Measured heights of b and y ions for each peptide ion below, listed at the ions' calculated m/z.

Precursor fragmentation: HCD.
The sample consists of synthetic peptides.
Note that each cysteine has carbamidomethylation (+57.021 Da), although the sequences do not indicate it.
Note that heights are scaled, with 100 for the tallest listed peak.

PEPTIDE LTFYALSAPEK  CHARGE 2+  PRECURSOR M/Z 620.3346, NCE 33
147.113/11 <y1>
215.139/34 <b2>
276.155/7 <y2>
362.207/4 <b3>
373.208/100 <y3>
444.245/28 <y4>
513.269/3 <y9^2>
531.277/38 <y5>
596.308/2 <b5>
644.361/43 <y6>
715.398/88 <y7>
878.462/62 <y8>
1025.530/55 <y9>
1126.578/16 <y10>

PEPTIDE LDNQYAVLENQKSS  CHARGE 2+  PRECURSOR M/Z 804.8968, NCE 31
193.082/5 <y2>
229.118/19 <b2>
321.177/30 <y3>
343.161/19 <b3>
449.235/9 <y4>
471.220/31 <b4>
563.278/34 <y5>
634.283/16 <b5>
692.321/38 <y6>
705.320/15 <b6>
804.389/48 <b7>
805.405/100 <y7>
904.473/42 <y8>
975.511/65 <y9>
1138.574/40 <y10>
1266.632/7 <y11>
1495.702/4 <y13>

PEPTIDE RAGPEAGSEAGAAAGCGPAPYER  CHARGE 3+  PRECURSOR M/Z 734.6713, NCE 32
175.119/6 <y1>
282.642/4 <y4^2>
366.687/13 <y6^2>
395.198/5 <y7^2>
428.201/14 <b9^2>
463.720/21 <b10^2>
467.225/4 <y3>
475.213/10 <y8^2>
492.231/61 <b11^2>
503.724/4 <y9^2>
511.262/9 <b5>
527.749/61 <b12^2>
563.268/37 <b13^2>
564.278/63 <y4>
582.299/7 <b6>
598.786/7 <b14^2>
627.297/4 <b15^2>
635.315/6 <y5>
639.321/7 <b7>
726.353/11 <b8>
732.367/52 <y6>
789.389/77 <y7>
855.396/23 <b9>
926.433/14 <b10>
949.420/32 <y8>
983.454/28 <b11>
1006.441/100 <y9>
1054.491/26 <b12>
1077.478/54 <y10>
1125.528/20 <b13>
1148.515/18 <y11>
1196.565/15 <b14>
1219.552/3 <y12>
1253.587/13 <b15>
1276.574/7 <y13>
1413.618/5 <b16>

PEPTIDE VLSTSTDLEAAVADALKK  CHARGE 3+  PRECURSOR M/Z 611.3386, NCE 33
147.113/13 <y1>
213.160/80 <b2>
275.208/22 <y2>
300.192/8 <b3>
372.734/6 <y7^2>
388.292/9 <y3>
408.253/3 <y8^2>
443.771/5 <y9^2>
459.329/24 <y4>
508.293/3 <y10^2>
564.835/9 <y11^2>
574.356/23 <y5>
622.348/8 <y12^2>
645.393/70 <y6>
672.872/20 <y13^2>
704.346/5 <b7>
716.388/35 <y14^2>
744.461/60 <y7>
766.912/22 <y15^2>
810.428/88 <y16^2>
815.499/69 <y8>
866.970/16 <y17^2>
886.536/100 <y9>
946.473/1 <b9>
1015.578/81 <y10>
1088.547/1 <b11>
1128.662/32 <y11>
1243.689/26 <y12>
1344.737/11 <y13>
1431.769/10 <y14>

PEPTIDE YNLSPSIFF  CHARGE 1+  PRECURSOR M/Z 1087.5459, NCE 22
278.114/2 <b2>
313.155/1 <y2>
391.198/3 <b3>
426.239/1 <y3>
478.230/10 <b4>
575.282/3 <b5>
610.324/100 <y5>
662.314/7 <b6>
697.356/18 <y6>
775.398/47 <b7>
810.440/6 <y7>
922.467/24 <b8>

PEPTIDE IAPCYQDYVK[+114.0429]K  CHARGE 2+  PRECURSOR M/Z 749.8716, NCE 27
147.113/2 <y1>
185.128/2 <b2>
389.251/4 <y2>
609.285/2 <y8^2>
651.382/3 <y4>
657.811/100 <y9^2>
693.330/9 <y10^2>
766.409/3 <y5>
894.468/4 <y6>
1057.531/8 <y7>
1217.562/4 <y8>
1314.615/9 <y9>

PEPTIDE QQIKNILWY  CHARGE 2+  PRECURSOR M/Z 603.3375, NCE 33
182.081/85 <y1>
257.124/32 <b2>
363.219/10 <b6^2>
368.160/100 <y2>
370.208/18 <b3>
594.329/46 <y4>
612.346/8 <b5>
725.430/41 <b6>
836.466/12 <y6>
838.515/53 <b7>
949.551/8 <y7>
1024.594/6 <b8>

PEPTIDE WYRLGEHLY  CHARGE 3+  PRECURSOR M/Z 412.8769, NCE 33
182.081/100 <y1>
295.165/49 <y2>
310.171/1 <b4^2>
432.224/11 <y3>
444.240/34 <y7^2>
471.733/16 <b7^2>
506.251/8 <b3>
525.772/60 <y8^2>
618.288/6 <y5>
676.357/6 <b5>
731.372/5 <y6>
805.399/32 <b6>
887.473/8 <y7>
942.458/4 <b7>

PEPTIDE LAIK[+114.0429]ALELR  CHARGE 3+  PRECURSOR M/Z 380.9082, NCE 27
175.119/18 <y1>
185.128/37 <b2>
265.668/4 <y4^2>
270.679/4 <b4^2>
288.203/49 <y2>
298.213/4 <b3>
417.246/84 <y3>
422.256/35 <y6^2>
427.261/18 <b7^2>
478.798/27 <y7^2>
514.317/10 <y8^2>
530.330/52 <y4>
540.350/5 <b4>
601.367/100 <y5>
611.388/11 <b5>
843.505/29 <y6>

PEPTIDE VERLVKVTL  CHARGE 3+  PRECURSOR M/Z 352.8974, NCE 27
132.102/17 <y1>
193.113/2 <b3^2>
229.118/2 <b2>
233.150/45 <y2>
332.218/2 <y3>
363.237/15 <b6^2>
385.219/7 <b3>
412.771/7 <b7^2>
414.787/13 <y7^2>
460.313/8 <y4>
463.295/5 <b8^2>
479.308/100 <y8^2>
498.303/21 <b4>
559.381/2 <y5>
597.372/13 <b5>
725.467/38 <b6>
824.535/1 <b7>

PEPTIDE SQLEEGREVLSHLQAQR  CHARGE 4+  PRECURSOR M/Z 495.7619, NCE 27
216.098/20 <b2>
329.182/2 <b3>
374.215/2 <y3>
376.712/3 <y6^2>
420.228/3 <y7^2>
465.260/6 <y12^3>
476.770/2 <y8^2>
502.273/7 <y4>
508.274/8 <y13^3>
526.304/1 <y9^2>
551.289/25 <y14^3>
588.983/100 <y15^3>
615.357/6 <y5>
631.669/1 <y16^3>
761.908/2 <y13^2>
839.448/1 <y7>

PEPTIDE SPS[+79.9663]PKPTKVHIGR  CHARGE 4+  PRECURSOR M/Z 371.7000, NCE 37
175.119/40 <y1>
185.092/21 <b2>
232.140/48 <y2>
241.645/39 <y4^2>
291.180/11 <y5^2>
303.187/8 <y8^3>
345.224/71 <y3>
345.886/2 <y9^3>
355.227/19 <y6^2>
405.751/28 <y7^2>
454.277/44 <y8^2>
482.283/100 <y4>
518.325/5 <y9^2>
581.352/75 <y5>
709.447/31 <y6>
810.494/29 <y7>
907.547/23 <y8>
1035.642/1 <y9>

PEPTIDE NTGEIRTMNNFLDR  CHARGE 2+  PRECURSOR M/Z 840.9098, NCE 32
175.119/100 <y1>
216.098/20 <b2>
273.119/10 <b3>
402.162/10 <b4>
640.332/70 <y10^2>
909.425/10 <y7>
1010.472/30 <y8>
1131.521/10 <b10>
1506.701/40 <b13>